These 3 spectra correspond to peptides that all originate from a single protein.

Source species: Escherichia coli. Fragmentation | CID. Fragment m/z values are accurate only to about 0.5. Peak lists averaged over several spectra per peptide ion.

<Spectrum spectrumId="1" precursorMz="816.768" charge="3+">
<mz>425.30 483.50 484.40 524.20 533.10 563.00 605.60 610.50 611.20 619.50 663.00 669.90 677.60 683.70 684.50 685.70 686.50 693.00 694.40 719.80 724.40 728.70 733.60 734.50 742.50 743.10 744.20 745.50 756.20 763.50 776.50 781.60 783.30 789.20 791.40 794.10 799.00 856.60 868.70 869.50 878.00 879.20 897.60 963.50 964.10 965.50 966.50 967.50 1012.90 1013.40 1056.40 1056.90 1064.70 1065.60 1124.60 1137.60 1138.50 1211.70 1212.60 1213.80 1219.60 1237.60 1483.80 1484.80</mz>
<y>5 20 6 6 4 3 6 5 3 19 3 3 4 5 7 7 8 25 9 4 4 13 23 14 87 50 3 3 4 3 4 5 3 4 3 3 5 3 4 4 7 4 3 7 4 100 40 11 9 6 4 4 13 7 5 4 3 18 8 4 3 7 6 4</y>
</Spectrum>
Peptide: EREPNITGLGGIFVPSSGIVSYR (very strong, 99%)
Peaks accounted for: 425.30 y3, 483.50 y9++, 524.20 y4, 563.00 b11++, 619.50 b12++, 663.00 y12++, 693.00 b13++, 694.40 y6, 719.80 y14++, 733.60 b14-H2O++, 742.50 b14++, 763.50 y7-H2O, 776.50 y15++, 878.00 b17++, 965.50 y9, 966.50 y9 iso1, 1012.90 b20++, 1064.70 y10, 1065.60 y10 iso1, 1124.60 b11, 1137.60 b22++, 1211.70 y11, 1212.60 y11 iso1, 1237.60 b12, 1483.80 b14, 1484.80 b14 iso1

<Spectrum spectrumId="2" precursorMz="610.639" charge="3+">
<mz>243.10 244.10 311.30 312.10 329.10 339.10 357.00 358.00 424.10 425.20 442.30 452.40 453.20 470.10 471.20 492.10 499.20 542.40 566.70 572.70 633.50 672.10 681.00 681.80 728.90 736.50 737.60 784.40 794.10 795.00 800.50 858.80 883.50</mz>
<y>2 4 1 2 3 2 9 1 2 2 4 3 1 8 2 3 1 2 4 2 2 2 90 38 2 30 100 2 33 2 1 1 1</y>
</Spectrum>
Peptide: GGEIIYNAEVSGLNEHK (very strong, 99%)
Peaks accounted for: 244.10 b3, 329.10 a4, 357.00 b4, 358.00 b4 iso1, 452.40 b5-H2O, 453.20 b5-H2O iso1, 470.10 b5, 471.20 b5 iso1, 492.10 y13+++, 572.70 y15+++, 681.00 y12++, 737.60 y13++, 794.10 y14++, 883.50 y8

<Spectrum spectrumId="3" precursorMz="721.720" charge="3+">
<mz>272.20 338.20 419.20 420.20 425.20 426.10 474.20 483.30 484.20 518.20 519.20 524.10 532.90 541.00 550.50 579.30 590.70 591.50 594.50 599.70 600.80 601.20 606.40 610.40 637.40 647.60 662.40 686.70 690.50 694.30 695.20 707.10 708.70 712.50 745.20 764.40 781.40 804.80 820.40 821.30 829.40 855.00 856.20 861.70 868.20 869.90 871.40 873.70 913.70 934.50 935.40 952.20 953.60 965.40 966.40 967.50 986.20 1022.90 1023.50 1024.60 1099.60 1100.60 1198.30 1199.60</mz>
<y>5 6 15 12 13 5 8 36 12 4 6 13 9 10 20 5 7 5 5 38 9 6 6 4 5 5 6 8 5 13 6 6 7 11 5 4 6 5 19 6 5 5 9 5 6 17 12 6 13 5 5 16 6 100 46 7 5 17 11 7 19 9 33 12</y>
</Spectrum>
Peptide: EPNITGLGGIFVPSSGIVSYR (very strong, 99%)
Peaks accounted for: 338.20 y2, 425.20 y3, 426.10 y3 iso1, 483.30 y9++, 524.10 y4, 532.90 y10++, 550.50 b11++, 599.70 b12++, 606.40 y11++, 637.40 y5, 694.30 y6, 695.20 y6 iso1, 781.40 y7, 804.80 y16++, 820.40 b17++, 869.90 b18++, 913.70 b19++, 934.50 b10-H2O, 952.20 b10, 965.40 y9, 966.40 y9 iso1, 1099.60 b11, 1100.60 b11 iso1, 1198.30 b12

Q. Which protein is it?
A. L-2-hydroxyglutarate dehydrogenase (lhgD, P37339).

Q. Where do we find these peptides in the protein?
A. EREPNITGLGGIFVPSSGIVSYR (126-148), EPNITGLGGIFVPSSGIVSYR (128-148), GGEIIYNAEVSGLNEHK (162-178).

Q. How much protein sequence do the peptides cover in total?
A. 40/422 residues (9%).